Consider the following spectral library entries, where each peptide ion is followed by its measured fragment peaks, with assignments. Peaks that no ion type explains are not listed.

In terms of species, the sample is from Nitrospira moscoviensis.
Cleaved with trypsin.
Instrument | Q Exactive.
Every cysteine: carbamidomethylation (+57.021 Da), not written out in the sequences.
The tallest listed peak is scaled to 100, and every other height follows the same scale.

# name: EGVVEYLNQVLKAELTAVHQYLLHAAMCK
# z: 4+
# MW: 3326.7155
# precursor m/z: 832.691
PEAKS
- mz[258.14] = 48 [a3]
- mz[268.13] = 38 [b3-H2O]
- mz[286.14] = 100 [b3]
- mz[307.14] = 72 [y2]
- mz[342.18] = 22 [internal NQV]
- mz[356.19] = 21 [internal LNQ]
- mz[357.22] = 34 [a4]
- mz[367.20] = 57 [b4-H2O]
- mz[385.21] = 25 [b4]
- mz[392.18] = 31 [internal VEY]
- mz[438.18] = 31 [y3]
- mz[496.24] = 30 [b5-H2O]
- mz[509.22] = 42 [y4]
- mz[580.26] = 49 [y5]
- mz[686.34] = 37 [y11²⁺]
- mz[717.31] = 54 [y6]
- mz[830.40] = 40 [y7]
- mz[943.49] = 42 [y8]
- mz[978.50] = 23 [y17²⁺]
- mz[1042.54] = 35 [y18²⁺]
- mz[1099.08] = 29 [y19²⁺]
- mz[1106.55] = 45 [y9]
- mz[1371.67] = 39 [y11]
//
Estimated probability: 99%

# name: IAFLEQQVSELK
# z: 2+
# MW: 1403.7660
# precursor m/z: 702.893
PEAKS
- mz[101.07] = 8 [Imm-Q]
- mz[102.06] = 6 [Imm-E]
- mz[120.08] = 100 [Imm-F]
- mz[129.10] = 37 [y1-H2O]
- mz[130.09] = 11 [y1-NH3]
- mz[147.11] = 20 [y1]
- mz[157.13] = 34 [a2]
- mz[185.13] = 59 [b2]
- mz[191.12] = 6 [internal AF-CO]
- mz[215.14] = 9 [internal LE-CO]
- mz[217.08] = 5 [internal SE]
- mz[219.11] = 10 [internal AF]
- mz[233.17] = 31 [internal FL-CO]
- mz[243.13] = 7 [internal LE]
- mz[257.13] = 6 [internal QQ]
- mz[260.20] = 16 [y2]
- mz[261.16] = 13 [internal FL]
- mz[332.20] = 25 [b3]
- mz[368.16] = 10 [internal EQQ-H2O]
- mz[371.23] = 5 [y3-H2O]
- mz[386.17] = 4 [internal EQQ]
- mz[476.27] = 25 [y4]
- mz[575.34] = 14 [y5]
- mz[686.38] = 6 [y6-NH3]
- mz[814.43] = 11 [y7-NH3]
- mz[831.46] = 11 [y7]
- mz[942.49] = 6 [y8-H2O]
- mz[960.50] = 25 [y8]
- mz[1073.59] = 13 [y9]
- mz[1220.65] = 8 [y10]
//
Estimated probability: 99%

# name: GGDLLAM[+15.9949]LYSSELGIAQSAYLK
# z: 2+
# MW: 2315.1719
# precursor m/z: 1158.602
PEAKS
- mz[185.13] = 20 [internal LA]
- mz[199.18] = 25 [internal LL-CO]
- mz[201.12] = 24 [internal DL-CO]
- mz[219.08] = 38 [internal AM[+15.9949]]
- mz[227.18] = 17 [internal LL]
- mz[229.12] = 16 [internal DL]
- mz[230.08] = 42 [b3]
- mz[233.13] = 22 [internal M[+15.9949]L-CO]
- mz[260.20] = 31 [y2]
- mz[261.13] = 18 [internal M[+15.9949]L]
- mz[315.17] = 52 [a4]
- mz[332.16] = 57 [internal LAM[+15.9949]]
- mz[343.16] = 52 [b4]
- mz[423.26] = 30 [y3]
- mz[428.25] = 32 [a5]
- mz[445.25] = 16 [internal LLAM[+15.9949]]
- mz[456.25] = 32 [b5]
- mz[494.30] = 23 [y4]
- mz[527.29] = 26 [b6]
- mz[581.33] = 46 [y5]
- mz[610.32] = 40 [b7-CH4SO]
- mz[646.33] = 23 [a7]
- mz[674.32] = 27 [b7]
- mz[692.36] = 18 [y6-NH3]
- mz[709.39] = 34 [y6]
- mz[723.41] = 25 [b8-CH4SO]
- mz[780.43] = 100 [y7]
- mz[787.41] = 21 [b8]
- mz[893.51] = 19 [y8]
- mz[950.54] = 52 [y9]
- mz[1063.62] = 38 [y10]
- mz[1192.65] = 22 [y11]
- mz[1279.69] = 34 [y12]
- mz[1366.72] = 57 [y13]
- mz[1529.79] = 58 [y14]
- mz[1642.89] = 29 [y15]
- mz[1796.95] = 20 [y17-CH4SO]
//
Estimated probability: 99%

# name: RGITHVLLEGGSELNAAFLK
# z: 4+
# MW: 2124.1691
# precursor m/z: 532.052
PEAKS
- mz[147.11] = 83 [y1]
- mz[257.13] = 54 [internal NAA]
- mz[260.20] = 52 [y2]
- mz[283.17] = 60 [b5²⁺]
- mz[290.15] = 25 [internal AAF]
- mz[299.17] = 27 [internal LNA]
- mz[332.70] = 70 [b6²⁺]
- mz[389.24] = 56 [b7²⁺]
- mz[407.26] = 34 [y3]
- mz[445.78] = 37 [b8²⁺]
- mz[478.31] = 43 [y4]
- mz[510.31] = 43 [b9²⁺]
- mz[549.34] = 34 [y5]
- mz[565.32] = 100 [b5]
- mz[636.39] = 27 [a6]
- mz[646.36] = 30 [y6-NH3]
- mz[660.37] = 31 [b19³⁺]
- mz[663.38] = 84 [y6]
- mz[664.39] = 96 [b6]
- mz[776.47] = 44 [y7]
- mz[777.47] = 75 [b7]
- mz[890.57] = 31 [b8]
//
Estimated probability: 99%

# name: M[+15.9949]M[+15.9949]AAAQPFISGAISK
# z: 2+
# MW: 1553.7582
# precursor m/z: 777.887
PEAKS
- mz[120.08] = 35 [Imm-F]
- mz[129.10] = 66 [y1-H2O]
- mz[130.09] = 17 [y1-NH3]
- mz[147.11] = 21 [y1]
- mz[216.10] = 13 [internal SGA]
- mz[217.13] = 14 [internal PF-CO]
- mz[226.12] = 10 [internal QP]
- mz[231.08] = 30 [b2-CH4SO]
- mz[234.15] = 37 [y2]
- mz[245.13] = 19 [internal PF]
- mz[295.08] = 87 [b2]
- mz[302.12] = 67 [b3-CH4SO]
- mz[329.18] = 12 [internal ISGA]
- mz[347.23] = 15 [y3]
- mz[366.12] = 52 [b3]
- mz[418.27] = 10 [y4]
- mz[437.15] = 38 [b4]
- mz[475.29] = 27 [y5]
- mz[562.32] = 48 [y6]
- mz[573.30] = 36 [internal PFISGA]
- mz[675.41] = 12 [y7]
- mz[919.53] = 100 [y9]
- mz[1030.57] = 12 [y10-NH3]
- mz[1031.56] = 14 [y10-NH3 iso1]
- mz[1118.63] = 20 [y11]
- mz[1189.66] = 13 [y12]
//
Estimated probability: 99%